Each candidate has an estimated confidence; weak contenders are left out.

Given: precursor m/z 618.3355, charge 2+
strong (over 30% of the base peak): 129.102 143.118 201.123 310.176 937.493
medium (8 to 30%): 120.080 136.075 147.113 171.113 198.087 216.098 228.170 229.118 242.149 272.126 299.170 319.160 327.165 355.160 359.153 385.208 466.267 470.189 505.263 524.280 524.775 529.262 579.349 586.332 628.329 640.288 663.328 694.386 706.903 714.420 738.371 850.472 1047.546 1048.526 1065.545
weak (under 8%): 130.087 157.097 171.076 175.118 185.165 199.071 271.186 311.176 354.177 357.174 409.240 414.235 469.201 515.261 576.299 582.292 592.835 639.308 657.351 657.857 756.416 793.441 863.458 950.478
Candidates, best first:
1. GLQSGVDIGVKY | 0.99
Formula: C55H90N14O18
Calculated mass: 1234.6558 Da
Mass error: +0.6 ppm
Share of listed intensity explained: 69%
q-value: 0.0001
Source protein: Calponin-2 (CNN2, Q99439)
Position in protein: 135-146
Protein's organism: Homo sapiens
Peak annotations:
y2+ 310.18
y3+ 409.24
y4+ 466.27
y5+ 579.35
y6+ 694.39
y7+ 793.44
y8+ 850.47
y9+ 937.49
y10+ 1065.55
b2+ 171.11
b3+ 299.17
y10-H2O+ 1047.55
y10-NH3+ 1048.53
y10-NH3++ 524.78
b6-H2O+ 524.28
b7-H2O+ 639.31
b7-NH3+ 640.29
a2+ 143.12
internal GV-CO 129.10
internal GV 157.10
internal QS-H2O 198.09
internal DI-CO 201.12
internal QS 216.10
internal VK 228.17
internal DI 229.12
internal LQ 242.15
internal SGVD 359.15
internal GVDI 385.21
imm(Y) 136.08

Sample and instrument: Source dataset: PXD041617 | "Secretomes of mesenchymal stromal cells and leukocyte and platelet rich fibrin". The sample was taken from Homo sapiens. Experimental condition: material: L-PRF conditioned medium; extract: conditioned medium, 3 kDa ultrafiltration. Digestion protease: trypsin. Which instrument and fragmentation? LTQ Orbitrap Elite and HCD.